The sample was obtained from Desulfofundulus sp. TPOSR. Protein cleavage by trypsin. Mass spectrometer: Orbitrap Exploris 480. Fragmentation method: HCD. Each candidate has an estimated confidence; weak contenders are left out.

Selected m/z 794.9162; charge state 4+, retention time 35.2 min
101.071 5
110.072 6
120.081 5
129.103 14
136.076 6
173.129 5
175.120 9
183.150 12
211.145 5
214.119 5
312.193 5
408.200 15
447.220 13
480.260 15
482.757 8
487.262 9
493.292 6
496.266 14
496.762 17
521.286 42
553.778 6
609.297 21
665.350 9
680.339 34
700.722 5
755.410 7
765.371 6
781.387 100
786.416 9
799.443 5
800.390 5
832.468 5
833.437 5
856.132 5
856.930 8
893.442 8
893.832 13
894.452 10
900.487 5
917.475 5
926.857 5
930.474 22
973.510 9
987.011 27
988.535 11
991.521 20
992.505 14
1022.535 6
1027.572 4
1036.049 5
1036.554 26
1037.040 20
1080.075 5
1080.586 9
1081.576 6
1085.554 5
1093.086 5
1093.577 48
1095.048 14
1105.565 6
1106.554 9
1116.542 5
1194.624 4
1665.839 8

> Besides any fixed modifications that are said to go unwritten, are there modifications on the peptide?
Reportable modification: yes; oxidation on M7.

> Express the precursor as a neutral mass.
The neutral mass is 3175.636 Da, from (m/z − 1.00728) × 4.

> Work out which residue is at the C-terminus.
It is arginine (R).

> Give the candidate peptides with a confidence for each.
AAQHIPM[Oxidation]QVNPATSHLFIVNPLTAESFAR (prob. 99%)

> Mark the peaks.
* 101.07 = Imm-Q
* 110.07 = Imm-H
* 120.08 = Imm-F
* 175.12 = y1
* 183.15 = internal-IP-CO
* 211.15 = internal-IP
* 214.12 = internal-VN
* 312.19 = internal-PLT
* 408.20 = b4
* 447.22 = b8^2
* 480.26 = y4
* 487.26 = y9-H2O^2
* 493.29 = a5
* 496.27 = y9^2
* 496.76 = b9^2
* 521.29 = b5
* 553.78 = b10^2
* 609.30 = y5
* 680.34 = y6
* 765.37 = b7
* 781.39 = y7
* 800.39 = b15^2
* 856.93 = b16^2
* 893.44 = b8
* 930.47 = b17^2
* 973.51 = y9-H2O
* 987.01 = b18^2
* 991.52 = y9
* 992.51 = b9
* 1036.05 = y19^2
* 1036.55 = b19^2
* 1093.09 = y20^2
* 1093.58 = b20^2
* 1105.57 = y10
* 1106.55 = b10

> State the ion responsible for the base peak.
m/z 781.387 is y7: the last 7 residues (TAESFAR), charge 1+.

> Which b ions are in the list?
b4, b5, b7, b8, b9, b10, b15, b16, b17, b18, b19 and b20.